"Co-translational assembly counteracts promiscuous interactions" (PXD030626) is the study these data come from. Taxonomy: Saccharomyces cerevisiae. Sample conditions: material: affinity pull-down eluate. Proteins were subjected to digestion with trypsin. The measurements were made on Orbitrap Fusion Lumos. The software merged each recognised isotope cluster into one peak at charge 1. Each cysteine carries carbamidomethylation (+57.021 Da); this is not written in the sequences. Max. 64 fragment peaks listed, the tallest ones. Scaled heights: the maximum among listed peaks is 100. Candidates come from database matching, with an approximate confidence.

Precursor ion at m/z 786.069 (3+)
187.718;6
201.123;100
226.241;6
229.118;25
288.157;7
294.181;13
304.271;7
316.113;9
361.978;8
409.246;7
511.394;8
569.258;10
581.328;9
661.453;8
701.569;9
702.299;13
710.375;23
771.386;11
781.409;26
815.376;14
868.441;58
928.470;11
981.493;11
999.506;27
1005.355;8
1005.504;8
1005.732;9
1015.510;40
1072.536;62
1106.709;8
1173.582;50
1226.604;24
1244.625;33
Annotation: y2 (294.181); y5 (581.328); y6 (710.375); y7 (781.409); y8 (868.441); y9 (1015.510); y10 (1072.536); y11 (1173.582); y12 (1244.625); b2 (229.118); b7 (702.299); b8 (815.376); b9 (928.470); b10 (999.506); y12-18 (1226.604); b10-18 (981.493); a2 (201.123); internal SSL (288.157); internal DEA (316.113)
ID: DIGTDEAILALATGFSAESSLFK
Estimated confidence: almost certain, 99%
Modified residues: none | Chemical formula: C105H166N24O37 | Calculated monoisotopic mass: 2355.1846 Da | Bond coverage: 14 of 22 | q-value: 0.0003 | Source protein: Deoxyhypusine hydroxylase (LIA1, P47120) | Protein positions: 214-236 | Organism: Saccharomyces cerevisiae